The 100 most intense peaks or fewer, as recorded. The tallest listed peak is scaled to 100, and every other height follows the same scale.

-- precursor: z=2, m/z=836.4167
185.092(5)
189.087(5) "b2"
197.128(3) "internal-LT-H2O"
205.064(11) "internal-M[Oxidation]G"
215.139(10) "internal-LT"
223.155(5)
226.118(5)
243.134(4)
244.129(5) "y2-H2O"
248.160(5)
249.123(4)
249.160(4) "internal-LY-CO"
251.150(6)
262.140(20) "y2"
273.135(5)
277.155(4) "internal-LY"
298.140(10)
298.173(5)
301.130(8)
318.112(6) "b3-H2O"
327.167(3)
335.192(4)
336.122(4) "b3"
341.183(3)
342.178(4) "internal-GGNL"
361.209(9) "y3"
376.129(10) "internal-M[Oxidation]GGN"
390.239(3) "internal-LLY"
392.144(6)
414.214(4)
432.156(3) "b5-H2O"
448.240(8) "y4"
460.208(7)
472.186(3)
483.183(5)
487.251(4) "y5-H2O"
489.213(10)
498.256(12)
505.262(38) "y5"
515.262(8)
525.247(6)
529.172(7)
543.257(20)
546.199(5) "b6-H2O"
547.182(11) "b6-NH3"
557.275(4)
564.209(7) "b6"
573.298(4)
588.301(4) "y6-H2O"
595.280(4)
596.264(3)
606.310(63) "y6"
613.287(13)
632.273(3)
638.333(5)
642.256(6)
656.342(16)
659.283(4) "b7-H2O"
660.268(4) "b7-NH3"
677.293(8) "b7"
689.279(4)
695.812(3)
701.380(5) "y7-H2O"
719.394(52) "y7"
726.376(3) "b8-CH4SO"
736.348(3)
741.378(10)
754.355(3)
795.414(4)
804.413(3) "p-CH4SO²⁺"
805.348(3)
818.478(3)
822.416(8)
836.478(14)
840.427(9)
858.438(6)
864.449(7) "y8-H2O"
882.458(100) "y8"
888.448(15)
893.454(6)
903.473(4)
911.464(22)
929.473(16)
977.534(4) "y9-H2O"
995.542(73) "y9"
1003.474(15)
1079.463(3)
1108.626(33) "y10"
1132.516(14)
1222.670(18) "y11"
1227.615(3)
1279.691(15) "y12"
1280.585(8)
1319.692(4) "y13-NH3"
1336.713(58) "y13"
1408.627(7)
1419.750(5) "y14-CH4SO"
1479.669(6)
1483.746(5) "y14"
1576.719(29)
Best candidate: STM[Oxidation]GGNLLYLTGSVDK [secure]
Mods: oxidation on M3; Formula: C71H118N18O26S; Theoretical neutral mass: 1670.8185 Da; Precursor error: +0.2 ppm; Intensity explained: 60%; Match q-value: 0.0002; Protein match: Eukaryotic peptide chain release factor GTP-binding subunit (SUP35, P05453); Taxon: Saccharomyces cerevisiae; Neutral mass: 1670.819 Da; Order not shown by the fragments: S1-T2, D15-K16

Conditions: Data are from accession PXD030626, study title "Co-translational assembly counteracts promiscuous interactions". The sample derives from Saccharomyces cerevisiae. Sample details: material: affinity pull-down eluate. The proteins were cleaved with trypsin. MS/MS acquired on Orbitrap Fusion Lumos. Peaks come from MaxQuant's processed lists, in which most multiply charged fragments are given as 1+.